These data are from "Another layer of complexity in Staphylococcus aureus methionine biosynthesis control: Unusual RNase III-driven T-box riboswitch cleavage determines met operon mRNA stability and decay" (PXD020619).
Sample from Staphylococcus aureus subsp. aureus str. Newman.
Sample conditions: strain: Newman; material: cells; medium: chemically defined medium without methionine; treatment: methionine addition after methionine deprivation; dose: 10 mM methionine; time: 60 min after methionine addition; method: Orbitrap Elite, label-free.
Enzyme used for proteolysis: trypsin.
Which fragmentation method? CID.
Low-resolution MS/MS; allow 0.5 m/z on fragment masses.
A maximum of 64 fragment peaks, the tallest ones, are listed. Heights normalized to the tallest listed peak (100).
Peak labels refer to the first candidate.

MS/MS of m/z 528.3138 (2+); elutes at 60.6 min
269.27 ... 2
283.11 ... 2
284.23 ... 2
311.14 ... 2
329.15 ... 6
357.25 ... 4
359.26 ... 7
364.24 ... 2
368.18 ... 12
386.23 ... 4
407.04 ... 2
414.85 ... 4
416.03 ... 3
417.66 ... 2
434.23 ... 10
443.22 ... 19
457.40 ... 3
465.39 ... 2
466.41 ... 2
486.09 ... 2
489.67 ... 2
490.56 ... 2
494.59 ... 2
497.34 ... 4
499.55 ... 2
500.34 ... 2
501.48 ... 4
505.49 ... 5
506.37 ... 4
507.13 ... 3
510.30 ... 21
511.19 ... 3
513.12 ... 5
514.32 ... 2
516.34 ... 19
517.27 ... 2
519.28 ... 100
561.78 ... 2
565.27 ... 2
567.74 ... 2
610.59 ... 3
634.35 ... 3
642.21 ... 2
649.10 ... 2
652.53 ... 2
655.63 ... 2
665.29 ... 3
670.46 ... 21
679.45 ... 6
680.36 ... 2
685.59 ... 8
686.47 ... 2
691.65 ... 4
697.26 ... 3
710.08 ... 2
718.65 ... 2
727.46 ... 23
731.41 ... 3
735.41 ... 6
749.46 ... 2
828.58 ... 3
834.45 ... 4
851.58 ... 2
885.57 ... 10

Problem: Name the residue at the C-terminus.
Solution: Arginine, i.e. R.

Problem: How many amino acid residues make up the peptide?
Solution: Length: 11 residues.

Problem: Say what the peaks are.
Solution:
- y3 +ALR, 359.26
- y6 +PTI, 670.46
- y7 +G, 727.46
- y8 +T, 828.58
- y9 +G, 885.57
- y9^2, 443.22
- b4, 329.15
- b5 +G, 386.23
- y9-18^2, 434.23
- b4-18, 311.14
- b5-18, 368.18
- b8-18, 679.45
- precursor-18^2, 519.28
- b8-18 iso1, 680.36

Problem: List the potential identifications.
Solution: GLGTGPTIALR
How sure: very high, 99%
Other contenders: n/a